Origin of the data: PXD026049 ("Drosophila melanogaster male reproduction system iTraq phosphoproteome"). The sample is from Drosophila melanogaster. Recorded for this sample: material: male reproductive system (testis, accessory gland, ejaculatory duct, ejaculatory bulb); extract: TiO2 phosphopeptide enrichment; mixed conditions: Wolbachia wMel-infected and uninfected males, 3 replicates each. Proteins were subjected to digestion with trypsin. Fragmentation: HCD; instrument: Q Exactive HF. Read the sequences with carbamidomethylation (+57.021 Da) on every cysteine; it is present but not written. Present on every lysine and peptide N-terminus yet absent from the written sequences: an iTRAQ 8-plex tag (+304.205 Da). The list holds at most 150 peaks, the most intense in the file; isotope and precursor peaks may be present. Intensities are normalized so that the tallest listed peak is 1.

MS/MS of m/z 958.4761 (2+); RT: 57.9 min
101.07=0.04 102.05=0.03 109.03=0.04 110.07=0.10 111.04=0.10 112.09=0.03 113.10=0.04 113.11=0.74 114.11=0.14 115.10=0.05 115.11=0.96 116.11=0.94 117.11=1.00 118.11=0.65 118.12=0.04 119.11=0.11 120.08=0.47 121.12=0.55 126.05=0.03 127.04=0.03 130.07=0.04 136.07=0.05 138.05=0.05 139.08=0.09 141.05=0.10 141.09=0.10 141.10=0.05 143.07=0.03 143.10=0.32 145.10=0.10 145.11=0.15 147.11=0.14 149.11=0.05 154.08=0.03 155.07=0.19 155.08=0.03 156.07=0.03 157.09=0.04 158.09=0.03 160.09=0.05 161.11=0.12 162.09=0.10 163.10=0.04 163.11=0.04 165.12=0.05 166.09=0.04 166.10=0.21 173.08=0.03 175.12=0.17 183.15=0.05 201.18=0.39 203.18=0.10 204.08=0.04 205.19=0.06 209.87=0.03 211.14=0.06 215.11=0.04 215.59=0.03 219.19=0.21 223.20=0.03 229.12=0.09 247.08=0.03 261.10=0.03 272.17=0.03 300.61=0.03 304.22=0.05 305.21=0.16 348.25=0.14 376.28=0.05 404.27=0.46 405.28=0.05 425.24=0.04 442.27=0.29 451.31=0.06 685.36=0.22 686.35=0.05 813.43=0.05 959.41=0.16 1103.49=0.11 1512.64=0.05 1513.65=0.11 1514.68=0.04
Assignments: 175.12 -> y1, 442.27 -> y4, 685.36 -> y6, 1103.49 -> y10, 1512.64 -> y13, 404.27 -> b1, 813.43 -> b4, 158.09 -> y1-17, 215.11 -> y2-17, 425.24 -> y4-17, 376.28 -> a1, 102.05 -> Imm-E, 112.09 -> Imm-R-17, 113.11 -> reporter, 114.11 -> reporter, 115.11 -> reporter, 116.11 -> reporter, 117.11 -> reporter, 118.11 -> reporter, 118.12 -> reporter, 119.11 -> reporter, 121.12 -> reporter, 405.28 -> b1+i, 686.35 -> y6+i
Proposed peptides:
1. VFFDMTADNEPLGR: 90%
Elemental formula: C78[13C]7H130N21[15N]O26S
Mass error: -4.0 ppm
Bond coverage: 5 of 13
Species: Drosophila melanogaster
Measured neutral mass: 1914.938 Da